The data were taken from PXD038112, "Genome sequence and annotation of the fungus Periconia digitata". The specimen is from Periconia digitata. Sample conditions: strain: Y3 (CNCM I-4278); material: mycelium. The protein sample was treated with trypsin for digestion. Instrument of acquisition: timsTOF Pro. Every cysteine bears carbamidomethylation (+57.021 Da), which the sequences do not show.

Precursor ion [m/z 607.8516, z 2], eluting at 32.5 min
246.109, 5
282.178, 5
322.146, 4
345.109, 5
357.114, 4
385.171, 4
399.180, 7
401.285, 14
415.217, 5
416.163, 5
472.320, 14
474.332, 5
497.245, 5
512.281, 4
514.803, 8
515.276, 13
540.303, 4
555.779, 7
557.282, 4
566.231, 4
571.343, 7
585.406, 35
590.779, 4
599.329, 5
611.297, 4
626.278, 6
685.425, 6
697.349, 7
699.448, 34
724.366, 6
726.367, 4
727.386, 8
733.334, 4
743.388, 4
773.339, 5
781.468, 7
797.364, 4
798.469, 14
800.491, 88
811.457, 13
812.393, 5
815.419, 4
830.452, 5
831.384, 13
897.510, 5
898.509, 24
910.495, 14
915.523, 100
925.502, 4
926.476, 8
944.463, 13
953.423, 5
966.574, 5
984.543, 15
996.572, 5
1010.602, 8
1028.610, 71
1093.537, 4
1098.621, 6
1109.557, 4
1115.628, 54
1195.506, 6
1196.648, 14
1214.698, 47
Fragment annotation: 401.285 [y3]; 472.320 [y4]; 585.406 [y5]; 699.448 [y6]; 800.491 [y7]; 915.523 [y8]; 1028.610 [y9]; 514.803 [y9++]; 1115.628 [y10]; 415.217 [b4]; 743.388 [b7]; 897.510 [y8-H2O]; 1010.602 [y9-H2O]; 1098.621 [y10-NH3]; 282.178 [b3-H2O]; 726.367 [b7-NH3]; 910.495 [b9-NH3]; 1214.698 [precursor]
Candidate: VSLDTNLALIR
Confidence: firm
Lower-ranked matches: none found
Mods: none
Calculated monoisotopic mass: 1213.7030 Da
Precursor mass error: -11.8 ppm
Share of listed intensity explained: 62%
Backbone bonds with an ion: 8 of 10
Source protein: SPX domain-containing protein (PDIGIT_LOCUS4102, A0A9W4U7U1)
Location: 408-418
Measured neutral mass: 1213.689 Da